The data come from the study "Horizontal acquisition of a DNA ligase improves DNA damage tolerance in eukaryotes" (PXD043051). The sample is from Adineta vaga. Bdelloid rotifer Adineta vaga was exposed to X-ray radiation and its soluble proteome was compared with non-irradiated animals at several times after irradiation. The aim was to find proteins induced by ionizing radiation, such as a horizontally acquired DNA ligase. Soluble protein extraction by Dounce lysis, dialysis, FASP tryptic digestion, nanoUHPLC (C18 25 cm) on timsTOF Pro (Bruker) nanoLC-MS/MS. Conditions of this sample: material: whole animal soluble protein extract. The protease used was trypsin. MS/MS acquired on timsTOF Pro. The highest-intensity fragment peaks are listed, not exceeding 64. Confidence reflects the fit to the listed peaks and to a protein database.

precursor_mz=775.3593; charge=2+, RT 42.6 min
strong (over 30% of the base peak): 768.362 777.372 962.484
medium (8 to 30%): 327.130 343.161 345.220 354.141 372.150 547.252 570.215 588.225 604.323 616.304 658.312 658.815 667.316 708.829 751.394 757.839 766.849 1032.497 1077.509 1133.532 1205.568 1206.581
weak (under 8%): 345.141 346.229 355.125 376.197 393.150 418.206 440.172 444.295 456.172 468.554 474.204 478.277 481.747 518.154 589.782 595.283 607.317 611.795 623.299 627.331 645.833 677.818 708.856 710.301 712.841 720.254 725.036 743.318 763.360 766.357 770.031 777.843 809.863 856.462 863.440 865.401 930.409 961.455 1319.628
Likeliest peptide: DTQQDPNFC[Carbamidomethyl]VVAR - high
Modifications: carbamidomethylation on C9
Formula: C64H100N20O23S
Theoretical neutral mass: 1548.6991 Da
Precursor error: +3.2 ppm
Intensity explained: 45%
Observed mass: 1548.704 Da
Residues the ladder does not order: D1-T2, P6-N7, V11-R13
Labelled peaks: 345.220 (y(3)); 444.295 (y(4)); 604.323 (y(5)); 751.394 (y(6)); 376.197 (y(6) 2+); 962.484 (y(8)); 481.747 (y(8) 2+); 1077.509 (y(9)); 1205.568 (y(10)); 667.316 (y(11) 2+); 345.141 (b(3)); 588.225 (b(5)); 658.312 (y(11)-H2O 2+); 708.829 (y(12)-H2O 2+); 327.130 (b(3)-H2O); 456.172 (b(4)-NH3); 570.215 (b(5)-H2O); 766.357 (parent-H2O 2+); 766.849 (parent-NH3 2+); 372.150 (int(QQD)); 658.815 (y(11)-H2O 2+ iso1); 1206.581 (y(10) iso1)